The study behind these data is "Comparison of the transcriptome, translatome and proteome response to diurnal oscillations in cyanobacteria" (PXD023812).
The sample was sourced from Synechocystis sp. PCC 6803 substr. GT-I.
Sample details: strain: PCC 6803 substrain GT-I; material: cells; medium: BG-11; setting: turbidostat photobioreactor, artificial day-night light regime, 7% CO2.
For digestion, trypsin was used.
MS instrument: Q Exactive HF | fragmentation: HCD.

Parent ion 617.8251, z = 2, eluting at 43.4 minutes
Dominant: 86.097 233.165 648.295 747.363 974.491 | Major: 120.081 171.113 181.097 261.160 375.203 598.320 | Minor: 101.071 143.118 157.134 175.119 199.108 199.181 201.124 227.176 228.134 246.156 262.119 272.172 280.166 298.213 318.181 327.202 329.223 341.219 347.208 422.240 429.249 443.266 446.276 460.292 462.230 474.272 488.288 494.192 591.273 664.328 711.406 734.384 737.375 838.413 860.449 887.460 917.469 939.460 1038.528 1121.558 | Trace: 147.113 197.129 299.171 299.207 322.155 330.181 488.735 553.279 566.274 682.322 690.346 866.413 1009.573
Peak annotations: 175.119 y1 +R | 246.156 y2 +A | 462.230 y4 +SE | 591.273 y5 +E | 648.295 y6 +G | 747.363 y7 +V | 917.469 y9 +GL | 974.491 y10 +G | 1121.558 y11 +F | 261.160 b2 +LF | 318.181 b3 +G | 375.203 b4 +G | 488.288 b5 +L | 860.449 b9 | 233.165 a2 | 347.208 a4 | 460.292 a5 | 143.118 internal-GL-CO | 171.113 internal-GL | 228.134 internal-GGL | 262.119 internal-FGG | 327.202 internal-GGLV | 86.097 immonium L/I | 120.081 immonium F
Sequence: LFGGLVGESEAR - secure, 99%
Mods: none; Elemental formula: C54H87N15O18; Calculated monoisotopic mass: 1233.6354 Da; Precursor error: +0.2 ppm; Source protein: Uncharacterized AAA domain-containing protein ycf46 (ycf46, Q55174); Protein's organism: Synechocystis sp.; Stretches of unproven order: none